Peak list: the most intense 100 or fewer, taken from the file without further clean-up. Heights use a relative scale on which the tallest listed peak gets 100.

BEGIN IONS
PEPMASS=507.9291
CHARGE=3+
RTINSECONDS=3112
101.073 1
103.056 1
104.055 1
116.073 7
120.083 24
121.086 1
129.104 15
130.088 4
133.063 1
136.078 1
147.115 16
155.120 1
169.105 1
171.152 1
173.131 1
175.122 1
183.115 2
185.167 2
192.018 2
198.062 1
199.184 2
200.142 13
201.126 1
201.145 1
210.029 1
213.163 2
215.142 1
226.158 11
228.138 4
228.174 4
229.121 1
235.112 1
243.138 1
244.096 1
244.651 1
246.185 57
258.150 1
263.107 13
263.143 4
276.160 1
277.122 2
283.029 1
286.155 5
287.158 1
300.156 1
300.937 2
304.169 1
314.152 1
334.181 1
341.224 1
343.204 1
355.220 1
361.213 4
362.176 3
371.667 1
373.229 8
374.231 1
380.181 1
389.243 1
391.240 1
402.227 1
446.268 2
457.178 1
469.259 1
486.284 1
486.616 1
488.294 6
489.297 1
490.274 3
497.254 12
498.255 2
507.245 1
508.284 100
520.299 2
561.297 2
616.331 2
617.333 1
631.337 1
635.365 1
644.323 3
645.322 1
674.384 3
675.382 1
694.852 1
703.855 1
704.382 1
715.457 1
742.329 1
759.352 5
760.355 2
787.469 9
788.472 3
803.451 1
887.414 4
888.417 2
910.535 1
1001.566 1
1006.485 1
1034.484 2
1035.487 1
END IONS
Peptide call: REPNFDQFPKFP (0.99)
Precursor mass error: +15.9 ppm
Explained intensity: 26%
Bonds covered: 9 of 11
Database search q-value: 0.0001
From protein: 1,4-dihydroxy-2-naphthoyl-CoA synthase (menB, A0A1D2LP08)
Identified fragments:
- immonium Q, 101.07
- y1, 116.07
- immonium F, 120.08
- immonium F 13C, 121.09
- y4^2+, 244.65
- y2, 263.14
- b2, 286.16
- b2 13C, 287.16
- b5-NH3^2+, 314.15
- b6-NH3^2+, 371.67
- y3-H2O, 373.23
- y3-H2O 13C, 374.23
- b6^2+, 380.18
- y3, 391.24
- a4, 469.26
- y4, 488.29
- y4 13C, 489.30
- b4, 497.25
- b4 13C, 498.26
- internal FPKF, 520.30
- a5, 616.33
- a5 13C, 617.33
- y5, 635.37
- b5, 644.32
- b5 13C, 645.32
- b11-H2O^2+, 694.85
- b11^2+, 703.86
- b6-NH3, 742.33
- b6, 759.35
- b6 13C, 760.36
- b7, 887.41
- b7 13C, 888.42
- a8, 1006.49
- b8, 1034.48
- b8 13C, 1035.49
Probably mixed in: NILLDGLEK [z=2] - y1 147.12, b2 228.14, y2 276.16, b3 341.22, y3 389.24, y4 446.27, y5 561.30, y6 674.38, y7 787.47

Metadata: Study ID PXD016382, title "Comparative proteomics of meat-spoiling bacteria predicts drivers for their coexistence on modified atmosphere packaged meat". Digested with trypsin. Spectra from Q Exactive HF-X, fragmentation method HCD.